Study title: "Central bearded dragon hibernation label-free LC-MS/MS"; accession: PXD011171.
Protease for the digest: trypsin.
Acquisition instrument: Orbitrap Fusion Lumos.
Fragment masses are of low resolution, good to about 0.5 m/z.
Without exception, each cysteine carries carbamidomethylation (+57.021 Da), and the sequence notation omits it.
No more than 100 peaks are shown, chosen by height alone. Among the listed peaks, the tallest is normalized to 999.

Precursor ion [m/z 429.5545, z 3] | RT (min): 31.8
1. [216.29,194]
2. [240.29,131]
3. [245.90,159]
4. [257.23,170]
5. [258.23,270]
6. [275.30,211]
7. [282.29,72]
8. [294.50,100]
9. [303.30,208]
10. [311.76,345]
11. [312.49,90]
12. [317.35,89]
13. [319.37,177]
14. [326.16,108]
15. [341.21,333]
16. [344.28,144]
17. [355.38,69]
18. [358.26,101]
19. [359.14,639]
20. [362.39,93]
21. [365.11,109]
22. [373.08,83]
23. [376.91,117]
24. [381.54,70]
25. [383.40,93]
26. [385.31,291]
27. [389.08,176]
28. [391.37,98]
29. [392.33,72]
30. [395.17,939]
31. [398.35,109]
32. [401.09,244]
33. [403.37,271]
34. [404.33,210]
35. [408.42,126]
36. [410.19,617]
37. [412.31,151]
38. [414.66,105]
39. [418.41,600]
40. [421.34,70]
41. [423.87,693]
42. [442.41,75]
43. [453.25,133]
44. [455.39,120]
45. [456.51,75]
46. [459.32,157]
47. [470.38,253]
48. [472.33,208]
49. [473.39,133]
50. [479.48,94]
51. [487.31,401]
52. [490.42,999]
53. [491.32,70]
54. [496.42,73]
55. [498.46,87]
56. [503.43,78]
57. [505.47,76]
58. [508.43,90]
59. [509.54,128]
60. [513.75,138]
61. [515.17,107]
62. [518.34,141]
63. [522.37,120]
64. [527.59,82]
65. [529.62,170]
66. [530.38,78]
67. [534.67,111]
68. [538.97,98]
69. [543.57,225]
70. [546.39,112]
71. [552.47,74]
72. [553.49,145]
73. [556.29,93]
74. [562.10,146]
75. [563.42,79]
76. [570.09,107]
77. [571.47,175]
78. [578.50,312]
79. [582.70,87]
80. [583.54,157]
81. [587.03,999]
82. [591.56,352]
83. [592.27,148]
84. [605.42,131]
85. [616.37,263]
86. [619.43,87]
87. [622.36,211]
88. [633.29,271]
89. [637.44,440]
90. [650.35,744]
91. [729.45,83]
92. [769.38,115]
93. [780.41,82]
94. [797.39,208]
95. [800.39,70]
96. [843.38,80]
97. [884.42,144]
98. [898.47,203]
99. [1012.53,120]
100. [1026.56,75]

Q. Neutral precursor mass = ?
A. 1285.642 Da, the result of (m/z minus 1.00728) times 3.

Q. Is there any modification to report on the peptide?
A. No, nothing to report.

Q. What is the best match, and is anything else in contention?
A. NSREYFSKQK
Posterior probability: 99%

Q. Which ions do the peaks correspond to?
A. y2-18 = 257.23 | y2-17 = 258.23 | y2 = 275.30 | y5^2 = 319.37 | b3-17 = 341.21 | b3 = 358.26 | y3-18 = 385.31 | y6^2 = 401.09 | y3 = 403.37 | precursor-18^3 = 423.87 | a4 = 459.32 | y4-18 = 472.33 | b4 = 487.31 | y4 = 490.42 | y4 13C = 491.32 | y8^2 = 543.57 | y9^2 = 587.03 | y5 = 637.44 | b5 = 650.35 | b6 = 797.39 | y6 = 800.39 | b7 = 884.42 | b8 = 1012.53